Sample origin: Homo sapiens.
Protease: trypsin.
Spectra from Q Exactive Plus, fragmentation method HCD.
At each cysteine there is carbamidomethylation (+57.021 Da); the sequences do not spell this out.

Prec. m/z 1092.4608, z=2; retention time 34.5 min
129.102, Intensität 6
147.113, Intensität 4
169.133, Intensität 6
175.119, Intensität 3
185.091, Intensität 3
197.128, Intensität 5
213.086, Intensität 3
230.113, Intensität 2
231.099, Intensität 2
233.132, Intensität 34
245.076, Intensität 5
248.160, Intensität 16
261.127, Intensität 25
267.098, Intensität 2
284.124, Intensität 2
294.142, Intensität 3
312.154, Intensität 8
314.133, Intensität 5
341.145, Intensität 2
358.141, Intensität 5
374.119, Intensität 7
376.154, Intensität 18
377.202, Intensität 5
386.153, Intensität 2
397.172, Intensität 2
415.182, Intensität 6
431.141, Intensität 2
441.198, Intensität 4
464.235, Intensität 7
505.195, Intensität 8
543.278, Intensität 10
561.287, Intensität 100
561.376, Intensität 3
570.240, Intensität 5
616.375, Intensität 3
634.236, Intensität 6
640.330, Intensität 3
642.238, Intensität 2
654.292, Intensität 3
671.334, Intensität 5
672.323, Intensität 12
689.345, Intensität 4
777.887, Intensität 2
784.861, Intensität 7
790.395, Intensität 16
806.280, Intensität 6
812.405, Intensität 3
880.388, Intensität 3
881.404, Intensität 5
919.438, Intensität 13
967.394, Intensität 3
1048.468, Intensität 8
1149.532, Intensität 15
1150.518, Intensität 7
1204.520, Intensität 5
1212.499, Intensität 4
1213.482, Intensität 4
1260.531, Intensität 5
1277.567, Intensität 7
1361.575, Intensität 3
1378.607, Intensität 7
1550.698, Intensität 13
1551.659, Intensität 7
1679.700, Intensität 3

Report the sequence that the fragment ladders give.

The precursor has m/z 1092.4608 and charge 2+, which gives a neutral mass of 2182.907 Da.

Reading the y ions from the C-terminus, with water plus a proton (19.018) as the start:
y1 147.113: +128.095 = K
y2 248.160: +101.047 = T
y3 377.202: +129.042 = E
y4 464.235: +87.033 = S
y5 561.287: +97.052 = P
y6 689.345: +128.058 = Q
y7 790.395: +101.050 = T
y8 919.438: +129.043 = E
y9 1048.468: +129.030 = E
y10 1149.532: +101.064 = T
y(n) 1550.698: +401.166 = an unresolved gap
From the final y ion to the whole peptide (MH+): 633.22 = an unresolved gap

Reading from the N-terminal end, the b series starts at a proton (1.007):
b2 261.127: +260.120 = a gap that may be L/I + M(+15.99), or P + Y (this step gives no order)
b3 376.154: +115.027 = D
b4 505.195: +129.041 = E
b5 634.236: +129.041 = E
b7 806.280: +172.044 = a gap that may be D + G (this step gives no order)

Joining the ladders at b 806.280 and y 1149.532: 229.11 = a gap that may be Q + T (this step gives no order)

Partial sequence: [260.120 Da]DEE[172.044 Da][229.11 Da]TEETQPSETK.

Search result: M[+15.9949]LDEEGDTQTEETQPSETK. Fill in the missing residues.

Gap 260.120 -> M[+15.9949]L (260.119)
Gap 172.044 -> GD (172.048)
Gap 229.11 -> TQ (229.106)
Peptide mass: 2182.906 Da (calculated).

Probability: 99%
Fragment matches: y1 at 147.113 | y2 at 248.160 | y3 at 377.202 | y4 at 464.235 | y5 at 561.287 | y6 at 689.345 | y7 at 790.395 | y8 at 919.438 | y9 at 1048.468 | y10 at 1149.532 | y11 at 1277.567 | y12 at 1378.607 | y14 at 1550.698 | y15 at 1679.700 | b2 at 261.127 | b3 at 376.154 | b4 at 505.195 | b5 at 634.236 | b7 at 806.280 | y1-H2O at 129.102 | y5-H2O at 543.278 | y6-H2O at 671.334 | y6-NH3 at 672.323 | b2-CH4SO at 197.128 | b3-CH4SO at 312.154 | b3-H2O at 358.141 | b4-CH4SO at 441.198 | b5-CH4SO at 570.240 | a2 at 233.132 | int. PS at 185.091 | int. TE-H2O at 213.086 | int. TQ at 230.113 | int. TE at 231.099 | int. DE at 245.076 | int. PSE at 314.133 | int. DEE at 374.119 | int. PSET at 415.182 | int. DEEG at 431.141